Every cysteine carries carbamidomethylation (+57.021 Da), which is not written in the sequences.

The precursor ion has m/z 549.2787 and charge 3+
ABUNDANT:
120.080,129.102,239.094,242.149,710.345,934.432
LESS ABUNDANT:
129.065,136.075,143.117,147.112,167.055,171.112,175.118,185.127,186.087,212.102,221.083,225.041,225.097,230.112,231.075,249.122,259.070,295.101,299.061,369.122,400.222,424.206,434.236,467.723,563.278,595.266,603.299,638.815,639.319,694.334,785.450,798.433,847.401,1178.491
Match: AGLQASAISHFETGTR (confident)
Modified residues: none
Molecular formula: C70H112N22O24
Calculated monoisotopic mass: 1644.8220 Da
Bonds covered: 10 of 15
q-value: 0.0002
Organism: Nitrospira moscoviensis
Observed mass: 1644.814 Da
Fragment ions: {"120.080": "immonium F", "129.065": "b2", "143.117": "internal GL-28", "171.112": "internal GL", "175.118": "y1", "185.127": "internal AI", "212.102": "internal ASA-18", "225.097": "internal SH", "230.112": "internal ASA", "242.149": "b3", "424.206": "y7(2+)", "434.236": "y4", "467.723": "y8(2+)", "563.278": "y5", "603.299": "y11(2+)", "638.815": "y12(2+)", "639.319": "y12(2+) iso1", "694.334": "y13-17(2+)", "710.345": "y6", "847.401": "y7", "934.432": "y8"}

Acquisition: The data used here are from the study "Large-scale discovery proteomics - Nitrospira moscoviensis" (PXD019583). The sample material stems from Nitrospira moscoviensis. Protein digestion was performed with trypsin. Run on Q Exactive.